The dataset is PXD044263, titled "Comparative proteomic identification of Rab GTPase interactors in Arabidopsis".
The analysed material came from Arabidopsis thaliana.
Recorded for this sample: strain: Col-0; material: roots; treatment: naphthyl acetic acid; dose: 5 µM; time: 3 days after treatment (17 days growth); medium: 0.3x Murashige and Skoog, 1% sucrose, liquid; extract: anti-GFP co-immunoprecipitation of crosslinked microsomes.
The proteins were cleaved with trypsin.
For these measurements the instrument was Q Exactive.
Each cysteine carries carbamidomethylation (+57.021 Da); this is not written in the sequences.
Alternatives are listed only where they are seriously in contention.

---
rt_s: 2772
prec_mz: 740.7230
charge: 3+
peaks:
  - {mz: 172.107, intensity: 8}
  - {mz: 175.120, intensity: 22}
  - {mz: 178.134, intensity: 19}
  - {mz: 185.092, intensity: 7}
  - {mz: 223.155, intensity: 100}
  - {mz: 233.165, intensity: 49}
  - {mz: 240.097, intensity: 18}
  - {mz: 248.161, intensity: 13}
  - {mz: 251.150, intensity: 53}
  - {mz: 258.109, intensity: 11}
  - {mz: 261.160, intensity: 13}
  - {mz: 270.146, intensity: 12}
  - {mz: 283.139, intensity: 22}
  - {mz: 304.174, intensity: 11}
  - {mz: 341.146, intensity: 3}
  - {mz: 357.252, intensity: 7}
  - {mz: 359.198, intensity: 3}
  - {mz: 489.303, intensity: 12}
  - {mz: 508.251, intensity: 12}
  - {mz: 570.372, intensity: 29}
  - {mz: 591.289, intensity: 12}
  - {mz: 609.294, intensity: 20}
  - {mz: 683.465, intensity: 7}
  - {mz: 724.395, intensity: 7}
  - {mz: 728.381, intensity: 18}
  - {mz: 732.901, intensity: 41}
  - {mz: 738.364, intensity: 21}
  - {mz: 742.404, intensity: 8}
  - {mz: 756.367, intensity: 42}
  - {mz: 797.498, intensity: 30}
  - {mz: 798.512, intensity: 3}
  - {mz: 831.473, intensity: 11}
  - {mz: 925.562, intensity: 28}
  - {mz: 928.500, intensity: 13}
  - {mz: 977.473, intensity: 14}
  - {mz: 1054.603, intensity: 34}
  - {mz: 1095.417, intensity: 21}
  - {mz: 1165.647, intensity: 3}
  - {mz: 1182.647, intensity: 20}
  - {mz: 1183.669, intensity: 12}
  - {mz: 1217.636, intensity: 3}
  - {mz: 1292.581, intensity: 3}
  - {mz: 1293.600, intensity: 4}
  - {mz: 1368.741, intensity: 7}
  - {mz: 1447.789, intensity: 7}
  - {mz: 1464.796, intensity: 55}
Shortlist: {"HIAADTFPGQQEQNIGRPIK": "secure, 99%"}
Modifications: none
Mass error: +1.1 ppm
Explained intensity: 68%
Bonds covered: 11 of 19
Peak identities:
223.155  a2+
240.097  int(QE-H2O)
251.150  b2+
258.109  int(QE)
283.139  int(PGQ)
304.174  b3-H2O+
357.252  y3+
508.251  b5+
570.372  y5+
591.289  b6-H2O+
609.294  b6+
683.465  y6+
724.395  y13-NH3++
732.901  y13++
738.364  b7-H2O+
756.367  b7+
797.498  y7+
925.562  y8+
1054.603  y9+
1165.647  y10-NH3+
1182.647  y10+
1447.789  y13-NH3+
1464.796  y13+